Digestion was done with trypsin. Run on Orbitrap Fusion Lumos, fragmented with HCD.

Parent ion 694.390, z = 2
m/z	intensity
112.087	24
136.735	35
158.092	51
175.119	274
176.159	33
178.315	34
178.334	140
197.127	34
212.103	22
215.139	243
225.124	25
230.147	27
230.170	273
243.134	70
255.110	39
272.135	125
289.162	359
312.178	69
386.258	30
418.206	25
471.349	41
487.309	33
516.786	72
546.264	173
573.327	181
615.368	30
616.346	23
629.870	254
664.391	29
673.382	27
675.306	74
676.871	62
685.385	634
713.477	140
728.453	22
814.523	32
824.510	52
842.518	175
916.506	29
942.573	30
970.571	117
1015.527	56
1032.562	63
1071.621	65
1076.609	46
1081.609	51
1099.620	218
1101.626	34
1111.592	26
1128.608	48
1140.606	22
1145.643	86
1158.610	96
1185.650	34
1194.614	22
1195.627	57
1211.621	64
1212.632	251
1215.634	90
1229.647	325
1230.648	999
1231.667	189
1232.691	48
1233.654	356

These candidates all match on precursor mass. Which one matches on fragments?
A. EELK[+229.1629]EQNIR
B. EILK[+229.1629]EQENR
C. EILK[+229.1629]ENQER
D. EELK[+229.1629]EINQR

Which one? B, EILK[+229.1629]EQENR.

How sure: 0.99
Labelled peaks: {"imm R-17": 112.09, "y1-17": 158.09, "y1": 175.12, "a2": 215.14, "b2-18": 225.12, "whole tag": 230.17, "b2": 243.13, "y2-17": 272.14, "y2": 289.16, "y3": 418.21, "internal-LK[+229.1629]": 471.35, "internal-K[+229.1629]E": 487.31, "y6(2+)": 516.79, "y4": 546.26, "y7(2+)": 573.33, "internal-K[+229.1629]EQ": 615.37, "y8(2+)": 629.87, "y5": 675.31, "precursor-18(2+)": 685.39, "b4": 713.48, "internal-LK[+229.1629]EQ": 728.45, "a5": 814.52, "b5-18": 824.51, "b5": 842.52, "b6": 970.57, "y6-17": 1015.53, "y6": 1032.56, "a7": 1071.62, "b7-18": 1081.61, "b7": 1099.62, "y7": 1145.64}